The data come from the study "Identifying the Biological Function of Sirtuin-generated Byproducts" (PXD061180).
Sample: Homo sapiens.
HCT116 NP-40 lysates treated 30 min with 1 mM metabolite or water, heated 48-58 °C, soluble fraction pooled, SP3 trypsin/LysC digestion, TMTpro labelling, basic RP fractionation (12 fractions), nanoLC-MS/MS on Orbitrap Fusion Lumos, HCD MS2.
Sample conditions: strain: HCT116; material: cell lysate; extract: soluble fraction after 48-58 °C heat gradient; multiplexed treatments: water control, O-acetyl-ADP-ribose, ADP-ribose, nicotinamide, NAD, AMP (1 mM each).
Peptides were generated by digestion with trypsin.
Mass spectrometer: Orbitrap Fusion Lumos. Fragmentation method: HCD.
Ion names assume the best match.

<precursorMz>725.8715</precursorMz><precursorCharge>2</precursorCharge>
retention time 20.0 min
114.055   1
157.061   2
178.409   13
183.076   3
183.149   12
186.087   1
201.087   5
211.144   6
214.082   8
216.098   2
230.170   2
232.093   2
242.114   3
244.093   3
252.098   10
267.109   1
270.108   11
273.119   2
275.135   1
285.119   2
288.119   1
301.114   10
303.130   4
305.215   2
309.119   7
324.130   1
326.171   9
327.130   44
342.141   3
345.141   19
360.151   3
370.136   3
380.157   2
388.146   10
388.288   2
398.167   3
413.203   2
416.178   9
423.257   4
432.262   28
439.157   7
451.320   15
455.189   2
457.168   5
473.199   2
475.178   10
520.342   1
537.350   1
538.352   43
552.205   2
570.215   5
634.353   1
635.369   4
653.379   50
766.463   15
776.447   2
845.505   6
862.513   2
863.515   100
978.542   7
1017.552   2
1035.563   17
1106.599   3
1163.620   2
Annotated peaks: y1 = 451.320 | y2 = 538.352 | y3 = 653.379 | y4 = 766.463 | y5 = 863.515 | y6 = 978.542 | y7 = 1035.563 | y8 = 1106.599 | y9 = 1163.620 | b1 = 114.055 | b2 = 201.087 | b3 = 288.119 | b4 = 345.141 | b5 = 416.178 | b6 = 473.199 | y2-H2O = 520.342 | y3-H2O = 635.369 | y5-H2O = 845.505 | y7-H2O = 1017.552 | b2-H2O = 183.076 | b3-H2O = 270.108 | b4-H2O = 327.130 | b5-H2O = 398.167 | b6-H2O = 455.189 | b7-H2O = 570.215 | int(PL-CO) = 183.149 | int(GAG) = 186.087 | int(PL) = 211.144 | int(SSG-H2O) = 214.082 | int(SGA) = 216.098 | int(SSG) = 232.093 | int(AGD) = 244.093 | int(SGAG) = 273.119 | int(GAGD) = 301.114 | int(SSGA) = 303.130 | int(DPL) = 326.171 | int(PLDS) = 413.203 | intact tag = 305.215
Suggested sequence: (ac)-ASSGAGDPLDSK(tmtpro) (confidence 0.99)
Molecular formula: C54[13C]7H100N14[15N]2O24; Calculated mass: 1449.7272 Da; Precursor mass error: +0.9 ppm; Intensity explained: 77%; From protein: Cytochrome c oxidase assembly factor 3 homolog, mitochondrial (COA3, Q9Y2R0); Position in protein: 2-13; Protein's organism: Homo sapiens; Observed mass: 1449.728 Da